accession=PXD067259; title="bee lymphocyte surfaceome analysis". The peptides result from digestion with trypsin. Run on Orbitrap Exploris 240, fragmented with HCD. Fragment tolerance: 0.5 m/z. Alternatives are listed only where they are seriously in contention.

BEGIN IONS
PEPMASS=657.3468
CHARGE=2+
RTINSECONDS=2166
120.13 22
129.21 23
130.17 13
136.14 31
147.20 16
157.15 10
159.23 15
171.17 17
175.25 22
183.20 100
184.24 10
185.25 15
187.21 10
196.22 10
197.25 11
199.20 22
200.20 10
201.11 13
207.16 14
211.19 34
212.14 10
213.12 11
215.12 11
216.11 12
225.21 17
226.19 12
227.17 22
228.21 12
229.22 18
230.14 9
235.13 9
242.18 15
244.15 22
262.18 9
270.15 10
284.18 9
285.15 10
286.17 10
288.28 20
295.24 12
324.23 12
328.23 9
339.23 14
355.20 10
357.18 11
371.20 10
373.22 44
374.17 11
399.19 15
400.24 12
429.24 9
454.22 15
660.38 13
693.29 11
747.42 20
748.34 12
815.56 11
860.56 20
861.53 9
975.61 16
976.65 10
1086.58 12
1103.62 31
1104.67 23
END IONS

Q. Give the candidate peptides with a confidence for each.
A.
- PIQDLSGWEIR (0.99)

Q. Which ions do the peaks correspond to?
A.
157.15 y1-H2O
159.23 immonium W
175.25 y1
183.20 a2
211.19 b2
288.28 y2
339.23 b3
454.22 b4
660.38 y5
747.42 y6
748.34 y6 isotope
860.56 y7
861.53 y7 isotope
975.61 y8
976.65 y8 isotope
1086.58 y9-NH3
1103.62 y9
1104.67 y9 isotope